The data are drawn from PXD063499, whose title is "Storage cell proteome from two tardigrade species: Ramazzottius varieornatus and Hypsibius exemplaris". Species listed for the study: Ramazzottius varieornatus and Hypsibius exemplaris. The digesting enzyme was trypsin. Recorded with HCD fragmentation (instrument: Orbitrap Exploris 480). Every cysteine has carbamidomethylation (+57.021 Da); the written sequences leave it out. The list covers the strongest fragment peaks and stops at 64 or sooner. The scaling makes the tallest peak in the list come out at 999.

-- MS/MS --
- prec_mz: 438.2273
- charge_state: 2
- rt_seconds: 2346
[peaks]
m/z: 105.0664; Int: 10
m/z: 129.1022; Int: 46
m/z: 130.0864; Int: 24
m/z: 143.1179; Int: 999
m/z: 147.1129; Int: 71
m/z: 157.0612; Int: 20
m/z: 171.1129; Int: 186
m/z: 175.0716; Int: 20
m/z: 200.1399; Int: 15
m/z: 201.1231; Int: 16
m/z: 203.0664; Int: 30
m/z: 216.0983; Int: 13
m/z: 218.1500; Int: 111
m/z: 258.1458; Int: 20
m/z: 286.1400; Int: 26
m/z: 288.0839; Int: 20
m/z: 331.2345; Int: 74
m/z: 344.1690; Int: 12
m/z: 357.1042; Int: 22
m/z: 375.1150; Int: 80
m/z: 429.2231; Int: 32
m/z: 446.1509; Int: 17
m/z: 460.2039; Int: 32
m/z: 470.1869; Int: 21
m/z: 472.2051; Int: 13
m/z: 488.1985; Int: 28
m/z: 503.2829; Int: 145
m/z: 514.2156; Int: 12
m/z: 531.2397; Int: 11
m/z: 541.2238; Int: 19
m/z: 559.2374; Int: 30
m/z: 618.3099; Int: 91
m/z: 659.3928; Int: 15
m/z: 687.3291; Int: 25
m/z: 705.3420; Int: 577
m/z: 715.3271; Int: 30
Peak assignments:
ion	m/z
y1 +K	147.11
y2 +A	218.15
y3 +L	331.23
y5 +GD	503.28
y6 +D	618.31
y7 +S	705.34
b2 +GL	171.11
b3 +S	258.15
y1-H2O	129.10
y1-NH3	130.09
y2-H2O	200.14
y2-NH3	201.12
y7-H2O	687.33
y7-H2O++	344.17
a2	143.12
parent-H2O++	429.22
int SD-CO	175.07
int SD	203.07
int GDL	286.14
int DGD	288.08
int SDGD	375.12
Leading candidate: GLSDGDLAK, 99%
Modifications: none
Calculated mass: 874.4396 Da
Mass error: +0.5 ppm
Intensity explained: 90%
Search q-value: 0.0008
Organism: Ramazzottius varieornatus
Precursor neutral mass: 874.440 Da